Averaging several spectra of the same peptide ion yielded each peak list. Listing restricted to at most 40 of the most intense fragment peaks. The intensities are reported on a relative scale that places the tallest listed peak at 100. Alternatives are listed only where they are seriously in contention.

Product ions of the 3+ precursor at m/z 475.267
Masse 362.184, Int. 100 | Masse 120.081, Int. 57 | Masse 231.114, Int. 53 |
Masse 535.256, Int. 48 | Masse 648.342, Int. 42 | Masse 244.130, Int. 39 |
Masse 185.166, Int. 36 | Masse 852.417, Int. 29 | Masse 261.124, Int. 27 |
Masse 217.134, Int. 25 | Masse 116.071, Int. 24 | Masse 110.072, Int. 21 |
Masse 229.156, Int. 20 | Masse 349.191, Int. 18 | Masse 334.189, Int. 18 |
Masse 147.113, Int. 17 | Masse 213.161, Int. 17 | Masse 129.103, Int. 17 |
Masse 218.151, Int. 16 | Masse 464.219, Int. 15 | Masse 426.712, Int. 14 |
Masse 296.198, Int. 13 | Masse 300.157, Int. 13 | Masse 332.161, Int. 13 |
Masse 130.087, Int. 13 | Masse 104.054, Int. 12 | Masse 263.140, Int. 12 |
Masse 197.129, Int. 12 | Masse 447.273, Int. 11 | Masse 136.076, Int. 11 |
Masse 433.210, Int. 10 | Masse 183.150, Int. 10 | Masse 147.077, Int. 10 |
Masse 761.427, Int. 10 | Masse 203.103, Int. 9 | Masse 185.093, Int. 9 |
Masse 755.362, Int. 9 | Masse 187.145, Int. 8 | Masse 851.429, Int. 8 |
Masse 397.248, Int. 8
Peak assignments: Imm-M (104.054), Imm-F (120.081), y1-H2O (129.103), y1-NH3 (130.087), y1 (147.113), a2 (185.166), b2 (213.161), y2 (218.151), b3-H2O (296.198), int. IAD (300.157), y3-NH3 (332.161), y3 (349.191), b4-H2O (397.248), y4 (464.219), y5 (535.256), y6 (648.342), y7 (761.427)
Candidates:
  VITTFTIIADMAK - high
Share of listed intensity explained: 43%

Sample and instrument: Origin (species): Escherichia coli. How were the ions fragmented? By HCD.